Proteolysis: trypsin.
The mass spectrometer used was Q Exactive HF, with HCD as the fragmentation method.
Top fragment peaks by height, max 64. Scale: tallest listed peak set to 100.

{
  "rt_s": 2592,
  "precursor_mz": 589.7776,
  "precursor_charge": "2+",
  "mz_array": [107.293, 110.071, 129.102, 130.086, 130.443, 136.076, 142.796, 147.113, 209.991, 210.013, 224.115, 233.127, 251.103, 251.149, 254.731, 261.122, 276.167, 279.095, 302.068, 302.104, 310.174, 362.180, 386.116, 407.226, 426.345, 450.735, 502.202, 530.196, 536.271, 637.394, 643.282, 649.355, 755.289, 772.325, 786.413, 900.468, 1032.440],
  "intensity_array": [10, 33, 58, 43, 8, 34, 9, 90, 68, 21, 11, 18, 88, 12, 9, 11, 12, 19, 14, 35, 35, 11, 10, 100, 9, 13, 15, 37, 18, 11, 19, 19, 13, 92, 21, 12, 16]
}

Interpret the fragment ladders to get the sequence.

The precursor at m/z 589.7776, charge 2+, has a neutral mass of 1177.541 Da.

y ions, from the C-terminus, starting at water plus a proton (19.018):
y1 147.113: +128.095 = K
y2 310.174: +163.061 = Y
y3 407.226: +97.052 = P
y4 536.271: +129.045 = E
y5 649.355: +113.084 = L/I
y6 786.413: +137.058 = H
Spacing between the final y ion and MH+: 392.13 = a gap of unknown composition

Stepping through the b ions from the N-terminus, beginning from a proton (1.007):
b2 279.095: +278.088 = tentatively D + Y, or M + M(+15.99), order unknown
b4 530.196: +251.101 = tentatively H + N, order unknown
b5 643.282: +113.086 = L/I
b6 772.325: +129.043 = E
b8 1032.440: +260.115 = tentatively L/I + M(+15.99), or P + Y, order unknown
Remainder from the last b ion to MH+ minus water: 128.10 = K

Between the cleavages of b 279.095 and y 786.413, by the precursor mass: 114.05 = N

Reading, N- to C-terminus: [278.088 Da]NHLEPYK (unresolved stretches are given as masses). L = Leu or Ile.

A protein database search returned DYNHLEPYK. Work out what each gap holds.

The gap of 278.088 is DY, calculated 278.090.
Whole peptide: calculated 1177.540 Da, measured 1177.541.

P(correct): 99%
Assignments: 110.071 immonium H | 129.102 y1-H2O | 130.086 y1-NH3 | 136.076 immonium Y | 147.113 y1 | 233.127 internal PY-CO | 251.103 a2 | 251.149 internal HL | 261.122 internal PY | 279.095 b2 | 310.174 y2 | 407.226 y3 | 450.735 y7++ | 502.202 a4 | 530.196 b4 | 536.271 y4 | 643.282 b5 | 649.355 y5 | 772.325 b6 | 786.413 y6 | 1032.440 b8